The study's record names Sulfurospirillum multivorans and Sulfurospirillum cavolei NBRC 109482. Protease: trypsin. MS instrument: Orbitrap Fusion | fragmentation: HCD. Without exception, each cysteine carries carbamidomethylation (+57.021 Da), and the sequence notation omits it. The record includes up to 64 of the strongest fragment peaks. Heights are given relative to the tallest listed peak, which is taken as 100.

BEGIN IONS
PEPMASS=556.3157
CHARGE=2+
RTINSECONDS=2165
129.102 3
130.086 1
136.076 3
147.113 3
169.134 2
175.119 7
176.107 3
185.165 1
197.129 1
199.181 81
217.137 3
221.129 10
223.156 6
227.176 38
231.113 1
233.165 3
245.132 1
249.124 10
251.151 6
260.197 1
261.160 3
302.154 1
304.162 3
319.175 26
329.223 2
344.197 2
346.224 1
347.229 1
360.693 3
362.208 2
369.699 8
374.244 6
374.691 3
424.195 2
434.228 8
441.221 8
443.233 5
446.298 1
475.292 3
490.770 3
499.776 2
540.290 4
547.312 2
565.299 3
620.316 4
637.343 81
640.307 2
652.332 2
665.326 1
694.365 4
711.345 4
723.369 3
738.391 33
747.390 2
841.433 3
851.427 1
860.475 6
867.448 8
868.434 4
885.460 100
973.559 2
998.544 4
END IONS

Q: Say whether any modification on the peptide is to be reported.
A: No, none.

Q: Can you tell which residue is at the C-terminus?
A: R, that is, arginine.

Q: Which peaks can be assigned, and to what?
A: y1 +R (175.12), y2 +E (304.16), y3 +H (441.22), y4 +V (540.29), y5 +P (637.34), y5^2+ (319.18), y6 +T (738.39), y6^2+ (369.70), y7 +F (885.46), y7^2+ (443.23), y8 +I (998.54), y8^2+ (499.78), b2 +LI (227.18), b3 +F (374.24), b4 +T (475.29), y3-17 (424.20), y5-17 (620.32), y6-18^2+ (360.69), y7-18 (867.45), y7-17 (868.43), y7-18^2+ (434.23), y8-18^2+ (490.77), a2 (199.18), parent-18^2+ (547.31), int PV-28 (169.13), int PV (197.13), int FT-28 (221.13), int FT-18 (231.11), int IF-28 (233.17), int FT (249.12), int IF (261.16), int IFT-18 (344.20), int IFT (362.21)

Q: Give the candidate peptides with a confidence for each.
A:
- LIFTPVHER - 99%

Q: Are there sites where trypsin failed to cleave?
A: Count: 0.

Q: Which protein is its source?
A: Histidine kinase (CFH80_06240, A0A2D3WGH2, Sulfurospirillum cavolei), residues 157 to 165 (other genes whose proteins hold it: 1).